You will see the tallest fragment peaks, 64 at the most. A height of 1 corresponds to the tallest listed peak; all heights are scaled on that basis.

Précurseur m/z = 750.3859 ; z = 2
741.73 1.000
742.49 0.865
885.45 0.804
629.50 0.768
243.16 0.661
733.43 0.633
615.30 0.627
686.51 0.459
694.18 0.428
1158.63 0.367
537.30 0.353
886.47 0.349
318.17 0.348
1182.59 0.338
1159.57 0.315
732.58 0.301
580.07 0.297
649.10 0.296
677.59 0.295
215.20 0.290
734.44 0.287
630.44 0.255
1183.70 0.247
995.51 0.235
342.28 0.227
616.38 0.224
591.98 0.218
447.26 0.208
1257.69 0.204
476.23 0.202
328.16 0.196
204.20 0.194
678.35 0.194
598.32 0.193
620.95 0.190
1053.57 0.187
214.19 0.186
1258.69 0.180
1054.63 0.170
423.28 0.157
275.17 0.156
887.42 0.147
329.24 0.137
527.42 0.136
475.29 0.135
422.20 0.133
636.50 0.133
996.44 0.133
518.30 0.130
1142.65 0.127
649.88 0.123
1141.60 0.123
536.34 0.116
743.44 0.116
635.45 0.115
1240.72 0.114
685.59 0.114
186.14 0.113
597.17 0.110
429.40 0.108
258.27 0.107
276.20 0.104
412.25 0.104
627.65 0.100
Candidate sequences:
  IQ[+0.9840]VYSRHPAENGK - very strong, 99%
Modified residues: deamidation on Q2; Chemical formula: C65H102N20O21; Monoisotopic mass: 1498.7528 Da; Precursor mass error: +2.9 ppm; Bonds covered: 9 of 12; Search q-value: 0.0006; Protein: Beta-2-microglobulin (B2M, P61769); Order not fixed by the main ion series: S5-H7, G12-K13
Assignments:
ion	m/z
y2-18	186.14
y2	204.20
a2	215.20
b2	243.16
y3	318.17
b3	342.28
y4	447.26
y5	518.30
b9^2	527.42
y10^2	580.07
b10^2	591.98
y6-17	598.32
y6	615.30
y6 M+1	616.38
y11^2	629.50
y12^2	694.18
prec-18^2	741.73
b7	885.45
b7 M+1	886.47
y9	995.51
y9 M+1	996.44
b9	1053.57
y10	1158.63
y10 M+1	1159.57
b10	1182.59
b10 M+1	1183.70
y11	1257.69
y11 M+1	1258.69

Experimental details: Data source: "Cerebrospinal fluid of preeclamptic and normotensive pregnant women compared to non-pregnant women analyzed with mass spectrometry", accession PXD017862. Species of origin: Homo sapiens. Sample details: material: cerebrospinal fluid. Proteins were subjected to digestion with trypsin. MS2 spectra: HCD, acquired on Orbitrap Fusion Lumos. The fragment scans are low resolution (about ±0.5 m/z).